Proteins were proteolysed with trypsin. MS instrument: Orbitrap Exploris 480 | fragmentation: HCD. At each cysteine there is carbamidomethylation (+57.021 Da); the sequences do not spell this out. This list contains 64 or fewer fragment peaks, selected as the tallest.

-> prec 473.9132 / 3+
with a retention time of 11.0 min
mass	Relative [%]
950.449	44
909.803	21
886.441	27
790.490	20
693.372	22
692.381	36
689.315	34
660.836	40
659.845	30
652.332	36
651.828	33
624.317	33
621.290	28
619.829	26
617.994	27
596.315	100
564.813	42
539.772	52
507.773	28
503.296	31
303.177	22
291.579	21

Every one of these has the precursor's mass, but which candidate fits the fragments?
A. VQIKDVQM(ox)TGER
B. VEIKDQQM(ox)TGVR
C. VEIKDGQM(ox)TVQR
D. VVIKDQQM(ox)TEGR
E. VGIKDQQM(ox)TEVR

Final answer: C, VEIKDGQM(ox)TVQR. Ion matches (b and y): 1 for A, 4 for B, 6 for C, 1 for D and 1 for E.

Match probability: 99%
What each peak is: {"303.177": "y2", "503.296": "y4", "950.449": "y8", "539.772": "y9++", "596.315": "y10++", "660.836": "y11++", "886.441": "y8-CH4SO", "507.773": "y9-CH4SO++", "651.828": "y11-H2O++", "652.332": "y11-H2O++ isotope"}